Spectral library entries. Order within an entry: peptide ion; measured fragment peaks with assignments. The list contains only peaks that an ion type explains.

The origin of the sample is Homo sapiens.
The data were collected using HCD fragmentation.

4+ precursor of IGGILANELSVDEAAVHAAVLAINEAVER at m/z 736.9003
102.056	22	E immonium
110.072	38	H immonium
143.118	24	a(2)+
171.113	25	b(2)+
175.120	37	y(1)+
200.141	14	a(3)+
228.135	46	b(3)+
242.150	15	internal AAV
284.197	10	internal GIL
299.171	13	internal LAN
304.162	13	y(2)+
313.224	29	a(4)+
315.131	12	internal ANE
341.219	44	b(4)+
357.178	9	internal NEL
403.232	28	y(3)+
412.257	14	internal ILAN
454.303	9	b(5)+
474.269	57	y(4)+
525.337	10	b(6)+
603.310	41	y(5)+
700.328	11	y(6)-NH3+
717.354	100	y(6)+
751.401	14	b(8)-NH3+
768.428	14	b(8)+
830.440	32	y(7)+
901.474	22	y(8)+
916.485	22	b(19)++
939.491	17	y(18)++
966.018	34	b(20)++
1032.546	17	y(20)++
Probability: 99%

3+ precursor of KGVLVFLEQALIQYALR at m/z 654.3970
120.082	7	F immonium
136.077	2	Y immonium
157.135	3	internal AL-CO
158.094	2	y(1)-NH3+
172.110	2	internal QA-CO
175.120	16	y(1)+
185.130	2	internal AL
185.166	2	internal VL-CO
199.182	5	internal LI-CO
200.104	3	internal QA
213.162	2	internal VL
227.177	2	internal LI
233.167	4	internal FL-CO
235.109	2	internal YA
240.100	7	internal EQ-H2O
242.152	8	internal IQ
243.135	4	internal LE
258.110	6	internal EQ
261.162	4	internal FL
270.183	4	internal GVL
271.177	3	y(2)-NH3+
285.195	4	b(3)+
288.205	8	y(2)+
292.131	2	internal QY
311.137	3	internal EQA-H2O
313.189	2	internal QAL
329.149	2	internal EQA
342.217	3	y(3)-NH3+
355.237	2	internal LIQ
359.243	16	y(3)+
363.168	3	internal QYA
369.253	3	internal GVLV
371.196	3	internal LEQ
379.254	4	b(7)++
382.229	3	y(6)++
390.205	3	internal FLE
398.279	8	b(4)+
426.274	2	internal QALI
442.234	2	internal LEQA
443.776	9	b(8)++
469.353	4	a(5)+
476.254	2	internal IQYA
497.348	25	b(5)+
505.280	2	y(4)-NH3+
507.806	8	b(9)++
518.263	4	internal FLEQ
522.308	50	y(4)+
543.326	13	b(10)++
616.425	3	a(6)+
633.342	13	y(5)-NH3+
644.418	33	b(6)+
650.367	93	y(5)+
746.427	3	y(6)-NH3+
757.503	35	b(7)+
763.451	100	y(6)+
858.545	2	a(8)+
859.514	3	y(7)-NH3+
876.537	48	y(7)+
886.546	27	b(8)+
947.574	31	y(8)+
1014.605	15	b(9)+
1067.637	3	b(10)-H2O+
1068.621	4	b(10)-NH3+
1075.634	12	y(9)+
1085.644	40	b(10)+
1181.700	3	b(11)-NH3+
1187.648	2	y(10)-NH3+
1198.729	17	b(11)+
1311.819	2	b(12)+
1312.820	2	b(12)+ M+1
Probability: 99%

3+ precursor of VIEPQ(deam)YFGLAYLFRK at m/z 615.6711
102.056	22	E immonium
120.082	100	F immonium
129.103	28	y(1)-H2O+
130.087	16	y(1)-NH3+
136.076	44	Y immonium
147.113	26	y(1)+
185.166	98	a(2)+
213.161	41	b(2)+
242.150	7	internal GLA
342.203	6	b(3)+
390.165	12	internal PQ(deam)Y
450.282	6	y(3)+
484.292	4	y(8)++
557.826	7	y(9)++
563.367	10	y(4)+
639.355	5	y(10)++
703.876	5	y(11)++
726.439	12	y(5)+
752.405	30	y(12)++
797.469	22	y(6)+
807.927	14	y(13)-H2O++
816.920	6	y(13)++
910.553	5	y(7)+
967.574	29	y(8)+
1114.645	17	y(9)+
1277.709	10	y(10)+
Probability: 99%

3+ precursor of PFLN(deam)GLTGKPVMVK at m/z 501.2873
104.053	9	M immonium
120.081	63	F immonium
129.103	100	y(1)-H2O+
130.087	46	y(1)-NH3+
147.113	49	y(1)+
217.135	84	a(2)+
245.129	45	b(2)+
246.181	16	y(2)+
286.141	21	internal LN(deam)G
287.173	12	y(5)++
328.169	19	internal PVM
358.212	5	b(3)+
371.227	4	y(7)-NH3++
377.221	11	y(3)+
427.236	12	internal PVMV
430.258	9	y(8)++
473.240	5	b(4)+
476.291	3	y(4)+
530.261	12	b(5)+
563.326	3	b(11)++
572.828	20	y(11)++
573.341	55	y(5)+
629.369	24	y(12)++
643.341	19	b(6)+
702.901	19	y(13)++
744.395	27	b(7)+
758.464	15	y(7)+
859.507	27	y(8)+
1029.613	3	y(10)+
1144.642	9	y(11)+
Probability: 99%

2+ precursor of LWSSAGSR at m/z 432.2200
131.082	1	internal SA-CO
147.077	2	internal SS-CO
159.077	3	internal SA
159.092	4	W immonium
175.072	1	internal SS
175.120	1	y(1)+
272.177	25	a(2)+
273.636	4	y(6)-H2O++
300.172	29	b(2)+
319.174	4	y(3)+
367.171	3	y(7)-NH3++
375.682	3	y(7)++
387.204	2	b(3)+
390.212	3	y(4)+
423.218	6	precursor-H2O++
477.244	13	y(5)+
546.264	3	y(6)-H2O+
564.276	100	y(6)+
732.344	1	y(7)-H2O+
750.354	12	y(7)+
Probability: 90%